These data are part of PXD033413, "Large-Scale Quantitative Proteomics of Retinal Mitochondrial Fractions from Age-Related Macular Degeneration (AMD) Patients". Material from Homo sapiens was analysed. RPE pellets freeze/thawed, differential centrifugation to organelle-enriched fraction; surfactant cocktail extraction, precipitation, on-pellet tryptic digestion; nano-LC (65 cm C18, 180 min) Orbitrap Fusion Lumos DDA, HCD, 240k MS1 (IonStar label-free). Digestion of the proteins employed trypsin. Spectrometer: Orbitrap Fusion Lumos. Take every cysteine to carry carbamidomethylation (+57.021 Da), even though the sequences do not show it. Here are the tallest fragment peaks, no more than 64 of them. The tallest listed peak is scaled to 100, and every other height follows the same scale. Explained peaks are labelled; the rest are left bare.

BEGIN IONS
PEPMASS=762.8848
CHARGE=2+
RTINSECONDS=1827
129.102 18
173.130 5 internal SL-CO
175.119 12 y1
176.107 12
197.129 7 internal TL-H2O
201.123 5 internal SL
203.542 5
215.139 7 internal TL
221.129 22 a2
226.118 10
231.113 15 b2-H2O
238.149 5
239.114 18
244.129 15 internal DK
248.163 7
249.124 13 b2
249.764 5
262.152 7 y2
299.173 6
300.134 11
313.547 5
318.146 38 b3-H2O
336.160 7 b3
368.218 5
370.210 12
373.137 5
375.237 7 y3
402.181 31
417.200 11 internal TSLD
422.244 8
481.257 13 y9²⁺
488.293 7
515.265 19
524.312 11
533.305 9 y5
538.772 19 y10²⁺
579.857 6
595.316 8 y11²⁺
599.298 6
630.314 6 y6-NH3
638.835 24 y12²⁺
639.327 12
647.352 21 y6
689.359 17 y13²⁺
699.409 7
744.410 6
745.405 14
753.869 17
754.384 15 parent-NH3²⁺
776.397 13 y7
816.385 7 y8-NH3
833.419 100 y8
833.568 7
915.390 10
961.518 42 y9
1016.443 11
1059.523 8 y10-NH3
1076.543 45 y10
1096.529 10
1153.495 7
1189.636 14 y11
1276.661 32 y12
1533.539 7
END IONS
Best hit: FTSLDKGENGTLSR
Probability: 0.99
Error: -1.9 ppm
Matched intensity: 64%
Bonds covered: 12 of 13
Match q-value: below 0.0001
Taxon: Homo sapiens
Precursor neutral mass: 1523.755 Da
Residues the ladder does not order: G10-T11